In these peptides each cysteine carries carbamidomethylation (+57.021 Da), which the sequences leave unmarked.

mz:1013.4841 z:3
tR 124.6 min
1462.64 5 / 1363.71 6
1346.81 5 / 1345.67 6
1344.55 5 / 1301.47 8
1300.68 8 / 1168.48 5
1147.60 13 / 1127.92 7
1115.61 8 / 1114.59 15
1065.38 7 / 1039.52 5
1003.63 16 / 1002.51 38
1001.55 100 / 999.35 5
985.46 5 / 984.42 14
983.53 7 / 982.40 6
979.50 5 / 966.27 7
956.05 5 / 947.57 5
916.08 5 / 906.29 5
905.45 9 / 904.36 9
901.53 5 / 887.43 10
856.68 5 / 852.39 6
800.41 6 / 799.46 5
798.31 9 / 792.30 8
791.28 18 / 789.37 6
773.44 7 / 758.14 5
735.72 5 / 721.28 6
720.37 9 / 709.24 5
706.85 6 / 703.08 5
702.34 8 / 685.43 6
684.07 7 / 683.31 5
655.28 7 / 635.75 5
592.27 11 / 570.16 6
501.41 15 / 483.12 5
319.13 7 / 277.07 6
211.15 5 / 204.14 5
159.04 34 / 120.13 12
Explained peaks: 204.14 y2 +GK, 319.13 y3 +N[Deamidated], 592.27 y5 +CI, 720.37 y6 +Q, 791.28 y7 +A, 904.36 y8 +L, 1001.55 y9 +P, 501.41 y9^2+, 1114.59 y10 +L, 1300.68 y11 +W, 1147.60 b9, 1363.71 b11 +SE, 1462.64 b12 +V, 702.34 y6-H2O, 773.44 y7-H2O, 984.42 y9-NH3, 982.40 b8-H2O, 1345.67 b11-H2O, 887.43 b7 or y8-NH3, 120.13 imm(F), 159.04 imm(W), 792.30 y7 isotope, 985.46 y9-NH3 isotope, 1002.51 y9 isotope, 1346.81 b11-H2O isotope
Best hit: YTAQMYELFSEVFEWLPLAQCIN[Deamidated]GK
Probability correct: 98%
Not ruled out: nothing close
Mods: deamidation on N23
Formula: C141H204N30O41S2
Precursor mass error: +2.1 ppm
Share of listed intensity explained: 61%
Bond coverage: 12 of 24
Protein: Serine/threonine-protein phosphatase 5 (PPP5C, P53041)
Residues the ladder does not order: Y1-F9, S10-E11, F13-E14, C21-I22, G24-K25

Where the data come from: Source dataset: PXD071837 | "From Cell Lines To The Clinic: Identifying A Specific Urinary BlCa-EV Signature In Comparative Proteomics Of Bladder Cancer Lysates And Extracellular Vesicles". Sampled organism(s): Homo sapiens. Protein digestion was performed with trypsin. Fragment spectra were generated by HCD and measured on Orbitrap Eclipse. The fragment scans are low resolution (about ±0.5 m/z).